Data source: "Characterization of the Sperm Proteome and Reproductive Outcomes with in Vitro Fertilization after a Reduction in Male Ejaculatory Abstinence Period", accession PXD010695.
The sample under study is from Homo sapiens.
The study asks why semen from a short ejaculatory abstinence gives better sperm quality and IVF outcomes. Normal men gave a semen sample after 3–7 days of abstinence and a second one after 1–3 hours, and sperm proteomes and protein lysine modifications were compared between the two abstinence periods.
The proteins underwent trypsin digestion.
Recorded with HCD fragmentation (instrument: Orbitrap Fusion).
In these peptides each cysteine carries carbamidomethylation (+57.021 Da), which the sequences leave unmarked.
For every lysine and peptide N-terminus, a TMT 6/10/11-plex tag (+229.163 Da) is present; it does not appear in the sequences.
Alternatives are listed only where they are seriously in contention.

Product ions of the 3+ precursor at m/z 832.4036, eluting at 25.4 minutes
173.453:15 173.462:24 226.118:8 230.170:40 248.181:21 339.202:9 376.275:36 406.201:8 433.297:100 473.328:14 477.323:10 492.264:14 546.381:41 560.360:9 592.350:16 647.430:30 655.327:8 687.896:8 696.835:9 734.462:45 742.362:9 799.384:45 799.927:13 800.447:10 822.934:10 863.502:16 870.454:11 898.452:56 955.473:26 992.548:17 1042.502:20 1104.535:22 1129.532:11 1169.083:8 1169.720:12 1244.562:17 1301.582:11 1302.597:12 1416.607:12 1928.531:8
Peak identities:
  376.275 y1
  433.297 y2
  546.381 y3
  647.430 y4
  734.462 y5
  863.502 y6
  992.548 y7
  492.264 b2
  655.327 b3
  742.362 b4
  799.384 b5
  898.452 b6
  955.473 b7
  1042.502 b8
  1129.532 b9
  1244.562 b10
  1301.582 b11
  870.454 a6
  230.170 intact tag
Plausible peptides:
* FDYSGVGSSDGNSEESTLGK as its M+1 isotope (0.65)
* FDYSGVGSSDGN[+0.9840]SEESTLGK (0.20)
A deamidated peptide is hard to tell from a heavier isotope of the unmodified one.
From protein: Palmitoyl-protein thioesterase ABHD10, mitochondrial (ABHD10, Q9NUJ1)
Location: 110-129
Measured neutral mass: 2494.189 Da (M+1 peak)